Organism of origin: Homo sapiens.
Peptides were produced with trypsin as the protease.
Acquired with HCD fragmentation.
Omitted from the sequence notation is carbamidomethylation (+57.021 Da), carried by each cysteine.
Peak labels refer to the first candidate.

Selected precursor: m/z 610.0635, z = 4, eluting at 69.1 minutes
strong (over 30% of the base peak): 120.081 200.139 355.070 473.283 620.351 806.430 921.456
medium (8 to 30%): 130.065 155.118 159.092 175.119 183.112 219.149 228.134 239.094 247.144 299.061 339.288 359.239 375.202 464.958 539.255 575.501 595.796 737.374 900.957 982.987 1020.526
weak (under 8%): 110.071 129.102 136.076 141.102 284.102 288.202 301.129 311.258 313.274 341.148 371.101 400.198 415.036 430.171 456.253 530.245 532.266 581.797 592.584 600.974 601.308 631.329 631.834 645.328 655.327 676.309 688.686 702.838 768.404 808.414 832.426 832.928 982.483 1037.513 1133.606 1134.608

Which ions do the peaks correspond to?
175.119 y(1), 288.202 y(2), 359.239 y(3), 473.283 y(4), 620.351 y(5), 806.430 y(6), 921.456 y(7), 1020.526 y(8), 1133.606 y(9), 631.834 y(10)^2, 832.426 y(14)^2, 900.957 y(15)^2, 600.974 y(15)^3, 982.483 y(16)^2, 655.327 y(16)^3, 737.374 y(18)^3, 228.134 b(2), 375.202 b(3), 982.987 b(16)^2, 200.139 a(2), 219.149 int(FV-28), 247.144 int(FV), 301.129 int(YH), 400.198 int(VYH), 430.171 int(YHE), 110.071 H immonium, 120.081 F immonium, 136.076 Y immonium, 159.092 W immonium, 601.308 y(15)^3 13C, 832.928 y(14)^2 13C, 1134.608 y(9) 13C

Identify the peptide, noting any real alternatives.
NLFVYHESGKEIVDWFNALR
Posterior probability: 99%

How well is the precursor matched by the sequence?
Error in ppm: +0.9 (calculated m/z 610.0629).

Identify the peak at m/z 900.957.
mz=900.957; ion=y(15)^2; description=the last 15 residues (HESGKEIVDWFNALR), charge 2+

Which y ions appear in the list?
y1, y2, y3, y4, y5, y6, y7, y8, y9, y10, y14, y15, y16 and y18.

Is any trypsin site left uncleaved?
1, on the C-terminal side of K10.